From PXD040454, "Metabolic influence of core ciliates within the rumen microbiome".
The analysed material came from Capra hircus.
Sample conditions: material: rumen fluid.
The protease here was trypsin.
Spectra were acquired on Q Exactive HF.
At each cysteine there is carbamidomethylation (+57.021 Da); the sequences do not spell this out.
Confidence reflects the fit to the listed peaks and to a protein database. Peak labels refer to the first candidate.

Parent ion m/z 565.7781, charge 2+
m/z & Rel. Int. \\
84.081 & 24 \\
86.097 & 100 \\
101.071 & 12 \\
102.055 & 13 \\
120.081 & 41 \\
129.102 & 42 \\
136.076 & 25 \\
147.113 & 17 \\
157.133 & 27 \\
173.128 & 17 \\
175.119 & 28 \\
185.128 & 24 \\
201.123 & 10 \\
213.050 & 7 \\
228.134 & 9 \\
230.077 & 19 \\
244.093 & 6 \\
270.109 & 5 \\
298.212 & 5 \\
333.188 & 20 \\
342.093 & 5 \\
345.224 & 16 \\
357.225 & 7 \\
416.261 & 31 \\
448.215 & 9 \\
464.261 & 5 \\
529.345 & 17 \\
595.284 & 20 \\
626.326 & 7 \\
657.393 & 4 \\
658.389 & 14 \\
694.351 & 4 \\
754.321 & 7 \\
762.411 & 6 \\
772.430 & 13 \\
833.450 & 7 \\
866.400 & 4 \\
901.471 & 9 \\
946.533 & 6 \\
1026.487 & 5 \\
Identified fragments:
y_1	175.119
y_3	345.224
y_4	416.261
y_5	529.345
y_6	658.389
y_7	772.430
y_8	901.471
b_2	230.077
b_2-NH3	213.050
b_3-NH3	342.093
int. IA-CO	157.133
int. IA	185.128
int. NE	244.093
immonium L/I	86.097
immonium E	102.055
Rank 1: DNENEIAGIR (prob. 99%)
Modifications: none; Molecular formula: C45H75N15O19; Calculated monoisotopic mass: 1129.5364 Da; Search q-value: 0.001; Observed mass: 1129.542 Da; Order not shown by the fragments: D1-N2, G8-I9